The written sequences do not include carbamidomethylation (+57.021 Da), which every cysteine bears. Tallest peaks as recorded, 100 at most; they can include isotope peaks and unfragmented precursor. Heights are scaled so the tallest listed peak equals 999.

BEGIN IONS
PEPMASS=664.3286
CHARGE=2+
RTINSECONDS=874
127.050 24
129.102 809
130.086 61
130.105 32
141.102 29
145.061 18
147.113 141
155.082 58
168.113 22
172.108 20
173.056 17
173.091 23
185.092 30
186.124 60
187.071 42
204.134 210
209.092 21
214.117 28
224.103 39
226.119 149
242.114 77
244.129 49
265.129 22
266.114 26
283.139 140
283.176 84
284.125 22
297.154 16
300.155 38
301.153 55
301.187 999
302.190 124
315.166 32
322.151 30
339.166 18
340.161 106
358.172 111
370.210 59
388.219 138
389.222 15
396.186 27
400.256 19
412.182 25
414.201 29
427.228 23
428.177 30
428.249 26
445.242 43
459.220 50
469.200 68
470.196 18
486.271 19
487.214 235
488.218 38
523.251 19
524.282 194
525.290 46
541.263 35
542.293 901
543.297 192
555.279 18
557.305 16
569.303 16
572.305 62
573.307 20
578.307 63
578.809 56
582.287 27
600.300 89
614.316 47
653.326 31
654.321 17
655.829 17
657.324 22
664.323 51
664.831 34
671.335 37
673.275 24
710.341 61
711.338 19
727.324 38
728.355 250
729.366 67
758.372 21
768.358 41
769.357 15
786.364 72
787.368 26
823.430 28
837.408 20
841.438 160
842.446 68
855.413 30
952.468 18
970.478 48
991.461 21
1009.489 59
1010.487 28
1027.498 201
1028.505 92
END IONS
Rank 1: GDKGEIGEPGSPGK
Reliability: firm, 99%
Formula: C55H90N16O22 | Theoretical neutral mass: 1326.6416 Da | Precursor mass error: +0.8 ppm | Intensity explained: 88% | Cleavages seen: 12 of 13 | Stretches of unproven order: G1-D2
Ions assigned:
129.102  y1-H2O
130.086  y1-NH3
130.105  y1-H2O isotope
145.061  a2
147.113  y1
155.082  internal PG
173.056  b2
185.092  internal SP
186.124  y2-H2O
187.071  internal GE
204.134  y2
224.103  internal PGS-H2O
242.114  internal PGS
244.129  internal DK
283.139  b3-H2O
283.176  y3-H2O
284.125  b3-NH3
297.154  internal KGE-H2O
300.155  internal GEI
301.153  b3
301.187  y3
302.190  y3 isotope
315.166  internal KGE
339.166  internal PGSP
340.161  b4-H2O
358.172  b4
370.210  y4-H2O
388.219  y4
389.222  y4 isotope
396.186  internal PGSPG
427.228  y5-H2O
428.249  internal KGEI
445.242  y5
459.220  a5
469.200  b5-H2O
487.214  b5
488.218  b5 isotope
524.282  y6-H2O
525.290  y6-H2O isotope
542.293  y6
543.297  y6 isotope
569.303  y12-H2O++
572.305  a6
573.307  a6 isotope
578.307  y12++
578.809  y12++ isotope
582.287  b6-H2O
600.300  b6
653.326  y7-H2O
657.324  b7
671.335  y7
710.341  y8-H2O
711.338  y8-H2O isotope
728.355  y8
758.372  a8
768.358  b8-H2O
769.357  b8-H2O isotope
786.364  b8
787.368  b8 isotope
823.430  y9-H2O
841.438  y9
842.446  y9 isotope
952.468  y10-H2O
970.478  y10
1009.489  y11-H2O
1010.487  y11-H2O isotope
1027.498  y11
1028.505  y11 isotope

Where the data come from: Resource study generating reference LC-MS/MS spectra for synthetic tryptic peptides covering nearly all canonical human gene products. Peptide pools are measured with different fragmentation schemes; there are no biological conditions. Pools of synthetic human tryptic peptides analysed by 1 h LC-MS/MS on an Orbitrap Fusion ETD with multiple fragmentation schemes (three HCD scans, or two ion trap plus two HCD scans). Sample details: run type: standard. The peptide ions were fragmented by HCD. The peptides are synthetic standards.